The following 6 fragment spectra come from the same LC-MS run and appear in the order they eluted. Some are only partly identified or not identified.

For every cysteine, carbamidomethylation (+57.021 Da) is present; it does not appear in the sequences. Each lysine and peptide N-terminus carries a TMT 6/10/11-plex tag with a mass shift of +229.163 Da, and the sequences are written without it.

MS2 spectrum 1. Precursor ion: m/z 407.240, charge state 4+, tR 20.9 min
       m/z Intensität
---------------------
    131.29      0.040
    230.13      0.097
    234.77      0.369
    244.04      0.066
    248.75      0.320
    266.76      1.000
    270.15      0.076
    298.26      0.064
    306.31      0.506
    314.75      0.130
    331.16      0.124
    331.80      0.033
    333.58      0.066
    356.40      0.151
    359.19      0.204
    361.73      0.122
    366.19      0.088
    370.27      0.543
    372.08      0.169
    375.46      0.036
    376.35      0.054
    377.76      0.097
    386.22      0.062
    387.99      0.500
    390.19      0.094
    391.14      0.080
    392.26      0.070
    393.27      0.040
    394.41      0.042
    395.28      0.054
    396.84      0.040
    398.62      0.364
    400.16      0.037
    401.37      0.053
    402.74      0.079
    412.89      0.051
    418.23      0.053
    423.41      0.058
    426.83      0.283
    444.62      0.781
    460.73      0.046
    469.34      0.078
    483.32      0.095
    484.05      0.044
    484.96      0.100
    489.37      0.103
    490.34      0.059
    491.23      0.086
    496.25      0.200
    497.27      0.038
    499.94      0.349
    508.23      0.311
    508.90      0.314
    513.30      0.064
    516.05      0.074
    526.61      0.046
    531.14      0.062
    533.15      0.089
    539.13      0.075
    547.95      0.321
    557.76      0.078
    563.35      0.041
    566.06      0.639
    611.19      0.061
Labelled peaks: 266.76 -> y2++ | 387.99 -> y4++ | 444.62 -> y5++ | 508.23 -> y6++ | 566.06 -> y7++ | 377.76 -> y7+++ | 359.19 -> b1+ | 496.25 -> b2+ | 248.75 -> b2++ | 611.19 -> b3+ | 306.31 -> b3++ | 370.27 -> b4++ | 426.83 -> b5++ | 483.32 -> b6++ | 547.95 -> b7++ | 484.96 -> b8+++ | 331.16 -> a1+ or y3++ | 497.27 -> b2+ 13C
Plausible peptides:
  EHDQLIEKR	99%
Theoretical neutral mass: 1624.9302 Da
Share of listed intensity explained: 58%
Cleavages seen: 8 of 8
Order not fixed by the main ion series: none

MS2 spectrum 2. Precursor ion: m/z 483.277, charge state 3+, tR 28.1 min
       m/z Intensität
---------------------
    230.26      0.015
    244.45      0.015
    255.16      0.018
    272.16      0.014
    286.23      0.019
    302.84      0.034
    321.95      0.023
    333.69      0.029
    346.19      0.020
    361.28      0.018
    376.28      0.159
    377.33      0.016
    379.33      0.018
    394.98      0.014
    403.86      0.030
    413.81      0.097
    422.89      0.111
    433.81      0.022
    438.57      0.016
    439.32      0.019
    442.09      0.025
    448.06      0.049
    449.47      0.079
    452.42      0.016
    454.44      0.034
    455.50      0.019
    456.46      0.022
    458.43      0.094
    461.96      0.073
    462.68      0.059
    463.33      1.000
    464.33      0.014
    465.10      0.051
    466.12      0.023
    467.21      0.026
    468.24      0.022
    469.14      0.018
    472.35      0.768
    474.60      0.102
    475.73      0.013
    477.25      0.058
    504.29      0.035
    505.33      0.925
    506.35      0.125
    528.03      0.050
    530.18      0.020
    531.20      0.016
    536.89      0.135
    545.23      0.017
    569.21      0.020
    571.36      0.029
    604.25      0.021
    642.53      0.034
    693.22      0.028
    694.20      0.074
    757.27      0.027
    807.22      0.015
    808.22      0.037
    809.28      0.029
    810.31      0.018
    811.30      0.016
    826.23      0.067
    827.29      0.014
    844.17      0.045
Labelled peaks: 376.28 -> y1+ | 505.33 -> y2+ | 346.19 -> y4++ | 403.86 -> y5++ | 571.36 -> b3+ | 642.53 -> b4+ | 757.27 -> b5+ | 422.89 -> b6++ | 413.81 -> b6-H2O++ | 463.33 -> b7-H2O++ | 472.35 -> b2+ or b7++ | 536.89 -> b8++ or y8-H2O++ | 377.33 -> y1+ 13C | 506.35 -> y2+ 13C
Plausible peptides:
  QNVADSVEK	99%
Theoretical neutral mass: 1446.8084 Da
Share of listed intensity explained: 69%
Cleavages seen: 6 of 8
Order not fixed by the main ion series: Q1-V3

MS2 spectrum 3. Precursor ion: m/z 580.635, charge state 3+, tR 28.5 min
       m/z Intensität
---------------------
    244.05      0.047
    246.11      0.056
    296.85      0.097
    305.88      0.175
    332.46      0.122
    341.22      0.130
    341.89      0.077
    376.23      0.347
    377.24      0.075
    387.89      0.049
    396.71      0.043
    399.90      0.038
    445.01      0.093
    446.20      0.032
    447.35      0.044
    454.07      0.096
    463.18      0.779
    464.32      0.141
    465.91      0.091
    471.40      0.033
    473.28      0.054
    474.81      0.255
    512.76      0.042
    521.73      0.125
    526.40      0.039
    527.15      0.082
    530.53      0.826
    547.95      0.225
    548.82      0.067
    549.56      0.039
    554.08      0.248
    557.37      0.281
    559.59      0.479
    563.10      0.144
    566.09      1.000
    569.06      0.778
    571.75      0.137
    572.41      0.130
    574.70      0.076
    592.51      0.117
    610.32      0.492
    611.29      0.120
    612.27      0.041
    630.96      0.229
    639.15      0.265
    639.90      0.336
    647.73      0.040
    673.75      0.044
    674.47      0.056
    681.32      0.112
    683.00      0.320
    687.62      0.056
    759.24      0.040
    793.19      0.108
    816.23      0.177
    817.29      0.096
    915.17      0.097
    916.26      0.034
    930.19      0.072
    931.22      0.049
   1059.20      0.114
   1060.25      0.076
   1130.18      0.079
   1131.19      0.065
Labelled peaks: 376.23 -> y1+ | 463.18 -> y2+ | 610.32 -> y3+ | 305.88 -> y3++ | 681.32 -> y4+ | 341.22 -> y4++ | 527.15 -> y7++ | 471.40 -> b2+ | 816.23 -> b5+ | 465.91 -> b6++ | 530.53 -> b7++ | 566.09 -> b8++ | 639.15 -> b9++ | 683.00 -> b10++ | 396.71 -> y5-H2O++ | 673.75 -> b10-H2O++ | 574.70 -> parent-H2O+++ | 377.24 -> y1+ 13C | 464.32 -> y2+ 13C | 611.29 -> y3+ 13C | 817.29 -> b5+ 13C
Plausible peptides:
  LQDTENEAM(+15.99)SK	99%
Theoretical neutral mass: 1738.8813 Da
Share of listed intensity explained: 50%
Cleavages seen: 8 of 10
Order not fixed by the main ion series: L1-Q2, D3-T4

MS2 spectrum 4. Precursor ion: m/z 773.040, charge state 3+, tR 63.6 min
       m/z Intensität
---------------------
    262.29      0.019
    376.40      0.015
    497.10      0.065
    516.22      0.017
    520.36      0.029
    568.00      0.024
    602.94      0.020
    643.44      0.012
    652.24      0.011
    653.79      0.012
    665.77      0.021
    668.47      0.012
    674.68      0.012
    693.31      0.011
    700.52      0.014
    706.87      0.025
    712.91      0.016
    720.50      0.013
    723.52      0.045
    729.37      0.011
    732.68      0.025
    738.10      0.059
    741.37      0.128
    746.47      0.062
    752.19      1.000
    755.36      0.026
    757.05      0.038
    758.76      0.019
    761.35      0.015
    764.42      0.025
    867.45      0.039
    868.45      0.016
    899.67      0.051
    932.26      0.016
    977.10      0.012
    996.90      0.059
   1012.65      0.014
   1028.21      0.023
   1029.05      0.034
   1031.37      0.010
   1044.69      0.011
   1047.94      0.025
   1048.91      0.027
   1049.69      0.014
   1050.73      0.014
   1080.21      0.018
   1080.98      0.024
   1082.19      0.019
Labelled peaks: 520.36 -> y4+ | 602.94 -> y8++ | 732.68 -> y10++ | 899.67 -> b11++ | 723.52 -> y10-H2O++
Plausible peptides:
  ACM(+15.99)VFQMPDKDEESR	80%
  ACMVFQM(+15.99)PDKDEESR	5%

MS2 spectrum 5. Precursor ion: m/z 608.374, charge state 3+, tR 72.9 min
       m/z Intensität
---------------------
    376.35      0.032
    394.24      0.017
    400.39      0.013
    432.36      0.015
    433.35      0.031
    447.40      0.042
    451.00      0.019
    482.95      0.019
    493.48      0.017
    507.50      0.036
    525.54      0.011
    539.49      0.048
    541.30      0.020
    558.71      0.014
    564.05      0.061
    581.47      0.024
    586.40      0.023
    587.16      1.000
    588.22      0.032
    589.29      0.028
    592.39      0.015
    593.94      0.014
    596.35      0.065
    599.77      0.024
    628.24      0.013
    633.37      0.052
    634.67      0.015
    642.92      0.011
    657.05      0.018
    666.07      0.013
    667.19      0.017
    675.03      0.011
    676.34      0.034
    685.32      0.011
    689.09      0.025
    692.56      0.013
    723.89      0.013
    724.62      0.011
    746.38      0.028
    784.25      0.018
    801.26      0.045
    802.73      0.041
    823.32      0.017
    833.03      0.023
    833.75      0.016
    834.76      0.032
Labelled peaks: 376.35 -> y1+ | 447.40 -> y2+ | 633.37 -> y3+ | 746.38 -> y4+ | 539.49 -> b5++ | 689.09 -> b7++ | 587.16 -> b6-H2O++
Plausible peptides:
  M(+15.99)KETILWAK	99%
Theoretical neutral mass: 1822.0995 Da
Share of listed intensity explained: 58%
Cleavages seen: 4 of 8
Order not fixed by the main ion series: M1-I5

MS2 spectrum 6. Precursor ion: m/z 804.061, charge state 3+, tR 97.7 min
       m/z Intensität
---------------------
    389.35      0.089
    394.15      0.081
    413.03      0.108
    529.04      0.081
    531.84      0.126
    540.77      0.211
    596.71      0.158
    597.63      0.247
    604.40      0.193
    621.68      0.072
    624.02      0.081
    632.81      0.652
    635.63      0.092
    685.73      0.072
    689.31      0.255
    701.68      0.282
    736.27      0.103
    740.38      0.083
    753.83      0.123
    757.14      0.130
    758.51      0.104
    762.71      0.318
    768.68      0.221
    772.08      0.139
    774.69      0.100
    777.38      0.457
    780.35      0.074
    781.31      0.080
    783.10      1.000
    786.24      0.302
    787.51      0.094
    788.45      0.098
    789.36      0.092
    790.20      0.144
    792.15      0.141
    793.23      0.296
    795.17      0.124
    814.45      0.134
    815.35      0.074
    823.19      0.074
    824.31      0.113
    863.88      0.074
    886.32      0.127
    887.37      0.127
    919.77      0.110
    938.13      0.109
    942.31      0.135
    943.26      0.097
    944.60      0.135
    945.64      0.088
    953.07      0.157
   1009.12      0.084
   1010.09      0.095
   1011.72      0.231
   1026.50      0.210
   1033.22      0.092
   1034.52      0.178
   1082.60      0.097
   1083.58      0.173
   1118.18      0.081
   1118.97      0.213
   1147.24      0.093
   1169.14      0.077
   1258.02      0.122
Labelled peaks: 389.35 -> y3+ | 736.27 -> y6+ | 823.19 -> y7+ | 604.40 -> b3+ | 814.45 -> b5+ | 621.68 -> b9++ | 1011.72 -> b16++ | 815.35 -> b5+ 13C
Plausible peptides:
  FINPIQNGQCADSTM(+15.99)VDVR	90%
Theoretical neutral mass: 2409.1620 Da
Share of listed intensity explained: 9%
Cleavages seen: 6 of 18
Order not fixed by the main ion series: F1-N3, P4-I5, Q6-Q9, C10-D12, T14-V16, D17-R19

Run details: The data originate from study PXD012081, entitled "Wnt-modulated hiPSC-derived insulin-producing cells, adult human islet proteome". Sample from Homo sapiens. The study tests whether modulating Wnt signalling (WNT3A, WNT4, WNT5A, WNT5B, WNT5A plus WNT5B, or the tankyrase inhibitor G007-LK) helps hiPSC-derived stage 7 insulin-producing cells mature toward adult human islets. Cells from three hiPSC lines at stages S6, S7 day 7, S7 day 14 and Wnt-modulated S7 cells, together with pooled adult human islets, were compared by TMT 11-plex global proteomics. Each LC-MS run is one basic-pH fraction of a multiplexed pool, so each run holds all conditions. Cleavage enzyme: trypsin. Mass spectrometer Orbitrap Fusion, fragmentation CID. MS2 resolution: low (0.5 m/z tolerance).